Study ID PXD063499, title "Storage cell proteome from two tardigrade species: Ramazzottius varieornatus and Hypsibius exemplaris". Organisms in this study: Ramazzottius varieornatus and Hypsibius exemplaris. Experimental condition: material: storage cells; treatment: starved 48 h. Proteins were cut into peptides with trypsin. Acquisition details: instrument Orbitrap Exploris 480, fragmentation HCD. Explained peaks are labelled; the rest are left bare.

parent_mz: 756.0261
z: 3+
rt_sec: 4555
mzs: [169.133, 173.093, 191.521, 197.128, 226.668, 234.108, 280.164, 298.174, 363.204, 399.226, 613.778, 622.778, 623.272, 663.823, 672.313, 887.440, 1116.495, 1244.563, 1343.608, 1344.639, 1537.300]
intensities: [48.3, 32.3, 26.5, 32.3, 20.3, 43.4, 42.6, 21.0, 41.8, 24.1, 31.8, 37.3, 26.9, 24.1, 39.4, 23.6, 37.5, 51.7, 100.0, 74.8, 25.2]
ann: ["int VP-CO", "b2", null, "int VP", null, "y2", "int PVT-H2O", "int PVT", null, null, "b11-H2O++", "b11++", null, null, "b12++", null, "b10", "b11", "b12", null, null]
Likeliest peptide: TATQSETHM[Oxidation]IQVPVTTFGSTN (85%)
Chemical formula: C95H152N26O36S
Monoisotopic mass: 2265.0583 Da
Bond coverage: 5 of 20
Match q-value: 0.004
Taxon: Ramazzottius varieornatus
Observed mass: 2265.056 Da
Order not fixed by the main ion series: T1-A2, T3-I10, P13-S19, T20-N21